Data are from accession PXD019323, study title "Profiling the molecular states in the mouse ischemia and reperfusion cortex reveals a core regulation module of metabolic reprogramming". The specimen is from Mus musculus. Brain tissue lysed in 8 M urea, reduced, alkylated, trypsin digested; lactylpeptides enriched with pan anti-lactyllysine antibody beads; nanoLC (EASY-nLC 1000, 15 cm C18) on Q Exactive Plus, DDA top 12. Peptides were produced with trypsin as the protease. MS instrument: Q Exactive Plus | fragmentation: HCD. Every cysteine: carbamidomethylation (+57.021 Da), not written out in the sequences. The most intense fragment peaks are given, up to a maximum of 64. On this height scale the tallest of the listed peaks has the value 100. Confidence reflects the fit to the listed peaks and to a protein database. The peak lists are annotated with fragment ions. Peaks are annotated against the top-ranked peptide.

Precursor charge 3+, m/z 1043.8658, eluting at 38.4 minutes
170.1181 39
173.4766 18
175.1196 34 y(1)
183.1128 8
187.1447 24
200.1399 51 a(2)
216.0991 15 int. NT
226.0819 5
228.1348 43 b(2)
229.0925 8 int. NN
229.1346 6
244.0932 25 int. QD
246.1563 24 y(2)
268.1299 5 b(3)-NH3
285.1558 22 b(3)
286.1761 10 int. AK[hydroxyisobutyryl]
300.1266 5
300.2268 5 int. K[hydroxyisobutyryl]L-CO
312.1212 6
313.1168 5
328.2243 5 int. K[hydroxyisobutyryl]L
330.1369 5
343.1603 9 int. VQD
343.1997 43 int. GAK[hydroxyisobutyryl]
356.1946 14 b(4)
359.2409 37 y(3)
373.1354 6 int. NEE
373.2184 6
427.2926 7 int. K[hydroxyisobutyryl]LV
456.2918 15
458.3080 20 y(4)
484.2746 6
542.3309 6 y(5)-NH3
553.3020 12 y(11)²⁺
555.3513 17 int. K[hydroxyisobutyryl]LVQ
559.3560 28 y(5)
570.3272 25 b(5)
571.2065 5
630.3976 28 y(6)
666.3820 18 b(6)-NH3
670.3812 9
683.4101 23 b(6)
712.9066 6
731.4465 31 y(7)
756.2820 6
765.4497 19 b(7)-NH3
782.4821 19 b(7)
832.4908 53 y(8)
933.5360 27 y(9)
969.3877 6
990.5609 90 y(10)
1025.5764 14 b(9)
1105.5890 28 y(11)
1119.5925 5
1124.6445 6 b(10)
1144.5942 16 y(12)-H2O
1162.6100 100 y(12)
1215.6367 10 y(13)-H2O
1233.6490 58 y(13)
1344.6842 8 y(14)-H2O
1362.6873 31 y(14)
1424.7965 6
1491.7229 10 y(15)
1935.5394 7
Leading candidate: NIGAK[hydroxyisobutyryl]LVQDVANNTNEEAGDGTTTATVLAR (90%)
Mods: hydroxyisobutyrylation on K5
Molecular formula: C129H217N39O51
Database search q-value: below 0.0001
Observed mass: 3128.576 Da